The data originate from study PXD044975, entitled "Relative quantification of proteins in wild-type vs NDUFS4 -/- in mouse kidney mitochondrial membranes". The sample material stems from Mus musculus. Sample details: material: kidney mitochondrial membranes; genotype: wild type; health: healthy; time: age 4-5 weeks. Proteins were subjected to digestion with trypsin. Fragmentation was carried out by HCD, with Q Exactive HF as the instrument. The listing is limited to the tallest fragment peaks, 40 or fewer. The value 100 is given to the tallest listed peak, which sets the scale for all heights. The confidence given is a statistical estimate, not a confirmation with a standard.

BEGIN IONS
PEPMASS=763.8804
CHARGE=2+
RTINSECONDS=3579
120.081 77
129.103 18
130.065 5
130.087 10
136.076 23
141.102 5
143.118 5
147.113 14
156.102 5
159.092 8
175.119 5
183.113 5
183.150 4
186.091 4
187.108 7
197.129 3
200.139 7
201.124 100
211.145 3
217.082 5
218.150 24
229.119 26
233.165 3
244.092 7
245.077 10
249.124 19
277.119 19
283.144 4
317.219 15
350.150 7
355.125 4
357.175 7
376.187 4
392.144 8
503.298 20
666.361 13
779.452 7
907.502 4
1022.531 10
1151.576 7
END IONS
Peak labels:
120.081: F immonium
129.103: y1-H2O+
130.087: y1-NH3+
136.076: Y immonium
147.113: y1+
159.092: W immonium
200.139: y2-H2O+
201.124: a2+
217.082: internal ED-CO
218.150: y2+
229.119: b2+
244.092: internal DQ
245.077: internal ED
249.124: internal FE-CO
277.119: internal FE
317.219: y3+
350.150: internal YW
357.175: internal DQL
376.187: b3+
392.144: internal FED
503.298: y4+
666.361: y5+
779.452: y6+
907.502: y7+
1022.531: y8+
1151.576: y9+
Likeliest peptide: DIFEDQLYWVAK
Estimated probability: 0.99
Next best: none found
PTMs: none
Molecular formula: C73H103N15O21
Calculated monoisotopic mass: 1525.7453 Da
Precursor mass error: +0.6 ppm
Intensity explained: 88%
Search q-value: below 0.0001
Neutral mass: 1525.746 Da
Specificity: one end was not made by the enzyme
Order not fixed by the main ion series: D1-I2